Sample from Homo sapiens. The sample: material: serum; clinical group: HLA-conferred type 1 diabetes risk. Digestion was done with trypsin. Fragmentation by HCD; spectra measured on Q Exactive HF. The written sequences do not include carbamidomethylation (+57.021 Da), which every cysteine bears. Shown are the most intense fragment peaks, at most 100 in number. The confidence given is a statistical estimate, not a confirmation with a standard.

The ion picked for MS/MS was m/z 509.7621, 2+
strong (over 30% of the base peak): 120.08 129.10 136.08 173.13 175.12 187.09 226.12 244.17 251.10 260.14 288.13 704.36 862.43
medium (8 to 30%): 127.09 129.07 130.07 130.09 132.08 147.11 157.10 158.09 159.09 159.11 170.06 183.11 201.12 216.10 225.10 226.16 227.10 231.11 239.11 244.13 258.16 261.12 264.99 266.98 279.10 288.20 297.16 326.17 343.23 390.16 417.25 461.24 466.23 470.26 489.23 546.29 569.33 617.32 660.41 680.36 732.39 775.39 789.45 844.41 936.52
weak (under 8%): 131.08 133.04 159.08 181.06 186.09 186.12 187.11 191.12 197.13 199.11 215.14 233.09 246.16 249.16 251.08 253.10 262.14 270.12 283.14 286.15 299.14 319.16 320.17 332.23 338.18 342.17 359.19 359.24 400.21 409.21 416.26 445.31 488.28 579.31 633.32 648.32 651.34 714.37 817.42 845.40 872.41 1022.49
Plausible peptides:
1. [Carbamyl]-ISASAEELR, high, 85%
Chemical formula: C41H71N13O17
Mass error: +0.5 ppm
Matched intensity: 28%
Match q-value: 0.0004
Protein: Apolipoprotein A-IV (APOA4, P06727)
Residues: 256-264
Protein's organism: Homo sapiens
Labelled peaks:
a1: 129.10
b1: 157.10
y1-NH3: 158.09
y1: 175.12
b2-H2O: 226.12
b2: 244.13
y2: 288.20
b3-H2O: 297.16
y3: 417.25
y4: 546.29
y5: 617.32
y6: 704.36
y7: 775.39
b8: 844.41
y8-NH3: 845.40
y8: 862.43